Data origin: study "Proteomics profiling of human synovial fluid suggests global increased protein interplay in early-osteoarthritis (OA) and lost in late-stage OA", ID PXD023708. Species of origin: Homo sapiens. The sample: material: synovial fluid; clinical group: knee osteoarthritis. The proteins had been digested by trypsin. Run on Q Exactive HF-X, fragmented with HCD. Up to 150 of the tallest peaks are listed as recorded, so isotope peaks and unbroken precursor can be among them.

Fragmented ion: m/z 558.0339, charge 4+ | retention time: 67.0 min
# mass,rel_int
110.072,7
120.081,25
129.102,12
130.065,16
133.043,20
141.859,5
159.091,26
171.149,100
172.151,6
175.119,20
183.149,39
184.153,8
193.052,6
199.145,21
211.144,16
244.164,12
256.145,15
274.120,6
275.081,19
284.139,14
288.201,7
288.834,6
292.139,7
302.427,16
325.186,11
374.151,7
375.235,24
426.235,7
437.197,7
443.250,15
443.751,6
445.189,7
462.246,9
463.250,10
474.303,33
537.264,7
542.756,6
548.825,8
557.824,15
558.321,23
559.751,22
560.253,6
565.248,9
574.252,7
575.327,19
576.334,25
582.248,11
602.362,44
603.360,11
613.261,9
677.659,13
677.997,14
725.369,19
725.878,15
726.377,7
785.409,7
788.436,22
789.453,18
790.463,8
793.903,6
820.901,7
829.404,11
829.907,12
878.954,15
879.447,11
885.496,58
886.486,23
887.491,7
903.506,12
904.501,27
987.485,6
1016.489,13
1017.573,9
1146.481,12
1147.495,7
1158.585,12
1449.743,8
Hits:
- VVGGC[+57.0215]VAHPH[+57.0215]SWPWQVSLR	0.70
Measured neutral mass: 2228.106 Da
Fragment ions: Imm-H at 110.07, Imm-C(cam) at 133.04, Imm-W at 159.09, a2 at 171.15, a2 13C at 172.15, y1 at 175.12, b2 at 199.15, int(WP-CO) at 256.15, int(SW) at 274.12, int(GGC[+57.0215]) at 275.08, int(WP) at 284.14, y2 at 288.20, int(PH[+57.0215]) at 292.14, int(VGGC[+57.0215]) at 374.15, y3 at 375.24, y7++ at 443.25, y7++ 13C at 443.75, y4 at 474.30, int(PH[+57.0215]SW) at 565.25, y5 at 602.36, y5 13C at 603.36, y17+++ at 677.66, y17+++ 13C at 678.00, y11++ at 725.37, y6 at 788.44, y12++ at 793.90, y13-NH3++ at 820.90, y14++ at 878.95, y7 at 885.50, y16++ at 987.49, y9 at 1158.59, y11 at 1449.74